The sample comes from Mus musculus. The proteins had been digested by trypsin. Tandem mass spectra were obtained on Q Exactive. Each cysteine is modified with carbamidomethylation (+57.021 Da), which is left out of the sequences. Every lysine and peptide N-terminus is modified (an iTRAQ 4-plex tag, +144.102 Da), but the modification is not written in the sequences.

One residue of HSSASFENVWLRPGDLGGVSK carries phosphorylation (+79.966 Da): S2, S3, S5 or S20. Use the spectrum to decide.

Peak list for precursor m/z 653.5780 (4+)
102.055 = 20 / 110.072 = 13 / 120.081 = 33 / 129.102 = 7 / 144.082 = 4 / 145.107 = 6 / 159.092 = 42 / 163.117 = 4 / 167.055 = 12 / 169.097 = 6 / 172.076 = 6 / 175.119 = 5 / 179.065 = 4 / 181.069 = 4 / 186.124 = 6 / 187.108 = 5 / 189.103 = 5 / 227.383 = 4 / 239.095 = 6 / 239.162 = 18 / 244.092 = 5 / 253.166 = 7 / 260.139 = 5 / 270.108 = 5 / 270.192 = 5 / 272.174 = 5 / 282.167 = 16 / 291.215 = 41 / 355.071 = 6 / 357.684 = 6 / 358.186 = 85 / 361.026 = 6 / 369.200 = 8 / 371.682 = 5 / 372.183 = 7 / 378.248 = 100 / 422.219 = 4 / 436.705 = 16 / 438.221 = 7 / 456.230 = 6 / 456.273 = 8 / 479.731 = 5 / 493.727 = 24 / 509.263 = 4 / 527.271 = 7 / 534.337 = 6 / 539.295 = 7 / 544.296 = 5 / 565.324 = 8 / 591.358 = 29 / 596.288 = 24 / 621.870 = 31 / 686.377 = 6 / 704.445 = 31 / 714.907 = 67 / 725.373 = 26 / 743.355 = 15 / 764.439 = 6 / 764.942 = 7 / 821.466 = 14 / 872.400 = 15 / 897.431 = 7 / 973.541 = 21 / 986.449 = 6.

ion(s): b3 at 456.230 and b4 at 527.271 | fits: S5 | does not fit: S3. For b2 at 369.200, b3 at 456.230 and b4 at 527.271, S5 gives a match and placement on S2 gives none. Localization to S5 is in line with y2 at 378.248, y11^2 at 621.870 and y12^2 at 714.907; localization to S20 is not. It sits on S5: HSSAS(+79.97)FENVWLRPGDLGGVSK.

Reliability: 0.95
Ion assignments:
mz,ion
378.25,y2
714.91,y12^2
159.09,imm W
291.22,y1
120.08,imm F
621.87,y11^2
704.45,y6
591.36,y5
493.73,b8-98^2
596.29,b5-98
973.54,y9
102.06,imm E
239.16,y3^2
282.17,b1
436.71,b7-98^2
872.40,b7-98
743.36,b6-98
821.47,y14^2
110.07,imm H
456.27,internal-WLR
565.32,y10^2
369.20,b2
764.94,y13^2 iso1
438.22,b3-18
372.18,b6-98^2
527.27,b4
764.44,y13^2
534.34,y4
986.45,b8-98
169.10,internal-VS-18
456.23,b3
244.09,internal-EN
270.11,internal-PGD
270.19,internal-LR
187.11,internal-VS
509.26,b4-18